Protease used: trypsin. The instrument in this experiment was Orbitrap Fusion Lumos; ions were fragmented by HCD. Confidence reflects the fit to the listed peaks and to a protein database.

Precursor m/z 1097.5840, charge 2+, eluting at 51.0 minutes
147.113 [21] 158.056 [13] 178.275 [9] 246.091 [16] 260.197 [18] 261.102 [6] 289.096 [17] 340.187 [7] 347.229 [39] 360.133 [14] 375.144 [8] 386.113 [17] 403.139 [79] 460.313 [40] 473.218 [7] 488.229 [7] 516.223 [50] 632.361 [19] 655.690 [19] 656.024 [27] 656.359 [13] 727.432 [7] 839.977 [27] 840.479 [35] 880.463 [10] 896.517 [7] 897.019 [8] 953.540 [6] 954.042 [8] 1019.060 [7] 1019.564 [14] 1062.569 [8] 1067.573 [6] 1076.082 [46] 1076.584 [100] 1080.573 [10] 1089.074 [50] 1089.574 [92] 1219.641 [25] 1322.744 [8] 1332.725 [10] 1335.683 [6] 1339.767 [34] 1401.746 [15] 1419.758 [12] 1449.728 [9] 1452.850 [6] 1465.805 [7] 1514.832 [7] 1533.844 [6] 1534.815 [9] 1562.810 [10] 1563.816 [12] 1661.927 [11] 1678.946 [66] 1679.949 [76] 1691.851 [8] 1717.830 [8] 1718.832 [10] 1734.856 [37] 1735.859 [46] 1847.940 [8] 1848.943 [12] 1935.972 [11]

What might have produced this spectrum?
#1 (carb)-NMNLPEIPRNINIGDISIK	90%

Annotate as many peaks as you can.
147.113 y1
158.056 b1
246.091 internal-MN
260.197 y2
261.102 a2
289.096 b2
340.187 internal-LPE
347.229 y3
375.144 a3
386.113 b3-NH3
403.139 b3
460.313 y4
488.229 a4
516.223 b4
632.361 y6
727.432 y7-H2O
839.977 y15(2+)
840.479 y15(2+)+i
896.517 y16(2+)
897.019 y16(2+)+i
953.540 y17(2+)
954.042 y17(2+)+i
1019.060 y18(2+)
1019.564 y18(2+)+i
1089.074 precursor-NH3(2+)
1089.574 precursor-NH3(2+)+i
1322.744 y12-NH3
1335.683 b11
1339.767 y12
1449.728 b12
1452.850 y13
1534.815 a13
1562.810 b13
1563.816 b13+i
1661.927 y15-NH3
1678.946 y15
1679.949 y15+i
1717.830 b15-NH3
1718.832 b15-NH3+i
1734.856 b15
1735.859 b15+i
1847.940 b16
1848.943 b16+i